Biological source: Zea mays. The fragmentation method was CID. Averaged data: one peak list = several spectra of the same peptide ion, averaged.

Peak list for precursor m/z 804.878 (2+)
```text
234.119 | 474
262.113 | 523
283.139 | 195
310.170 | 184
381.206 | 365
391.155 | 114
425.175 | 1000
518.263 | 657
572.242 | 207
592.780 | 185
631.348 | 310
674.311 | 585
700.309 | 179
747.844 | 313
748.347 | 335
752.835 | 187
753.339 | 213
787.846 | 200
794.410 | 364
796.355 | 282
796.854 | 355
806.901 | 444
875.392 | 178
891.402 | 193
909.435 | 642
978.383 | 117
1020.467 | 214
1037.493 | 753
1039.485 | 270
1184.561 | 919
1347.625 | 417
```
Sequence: NFYFQDYIHAYK
Estimated probability: 99%
PTMs: none
Formula: C79H101N17O20
Matched intensity: 83%
Cleavages seen: 10 of 11
Order taken from the database: Y11-K12
Explained peaks:
y2	310.170
y3	381.206
y4	518.263
y5	631.348
y6	794.410
y7	909.435
y8	1037.493
y9	1184.561
y9²⁺	592.780
y10	1347.625
y10²⁺	674.311
y11²⁺	747.844
b2	262.113
b3	425.175
b4	572.242
b5	700.309
b7	978.383
y8-NH3	1020.467
a2	234.119
precursor-NH3²⁺	796.355
internal-FQD	391.155
y11²⁺ isotope	748.347
precursor-NH3²⁺ isotope	796.854